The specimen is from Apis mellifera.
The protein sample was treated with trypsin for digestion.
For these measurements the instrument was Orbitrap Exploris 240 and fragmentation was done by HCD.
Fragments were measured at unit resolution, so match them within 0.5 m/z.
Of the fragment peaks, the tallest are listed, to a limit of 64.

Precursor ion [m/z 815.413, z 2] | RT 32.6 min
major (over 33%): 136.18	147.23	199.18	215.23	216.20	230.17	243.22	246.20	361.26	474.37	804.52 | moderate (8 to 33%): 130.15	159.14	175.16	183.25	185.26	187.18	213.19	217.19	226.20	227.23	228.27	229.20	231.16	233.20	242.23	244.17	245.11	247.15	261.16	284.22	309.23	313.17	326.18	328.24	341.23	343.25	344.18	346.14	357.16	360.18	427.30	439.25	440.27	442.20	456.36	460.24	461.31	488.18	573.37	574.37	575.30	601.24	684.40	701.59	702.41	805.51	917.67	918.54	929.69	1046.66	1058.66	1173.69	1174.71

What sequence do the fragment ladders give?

Since the precursor at m/z 815.413 has charge 2+, its neutral mass is 1628.811 Da.

Stepping through the y ions from the C-terminus, beginning from water plus a proton (19.018):
y1 175.16: +156.14 = R
y2 246.20: +71.04 = A
y3 360.18: +113.98 = N
y4 461.31: +101.13 = T
y5 574.37: +113.06 = L/I
y7 804.52: +230.15 = a gap consistent with D + D, or E + T, or M + V
y8 917.67: +113.15 = L/I
y10 1173.69: +256.02 = perhaps K/Q + K/Q
Spacing between the final y ion and MH+: 456.13 = a gap (residues unknown)

b series, N-terminal residue first, counted from a proton (1.007):
b2 230.17: +229.16 = a gap consistent with D + N, or K/Q + T
b3 343.25: +113.08 = L/I

From b 343.25, y 1173.69 and the neutral mass: 113.89 = N

From these steps alone: [gap 229.16]LN[gap 256.02]L[gap 230.15]LTNAR. L = Leu or Ile.

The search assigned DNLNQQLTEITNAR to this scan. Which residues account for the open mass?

DN accounts for the 229.16 gap (calc. 229.070).
QQ accounts for the 256.02 gap (calc. 256.117).
TE accounts for the 230.15 gap (calc. 230.090).
Whole peptide: calculated 1628.812 Da, measured 1628.811.

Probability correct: 99%
Annotated peaks: y1+ 175.16, b2-NH3+ 213.19, y2-H2O+ 228.27, b2+ 230.17, y2+ 246.20, b3-NH3+ 326.18, b3+ 343.25, y3+ 360.18, b4-H2O+ 439.25, b4-NH3+ 440.27, y4+ 461.31, y5+ 574.37, y7+ 804.52, y8+ 917.67, y10+ 1173.69, y10+ 13C 1174.71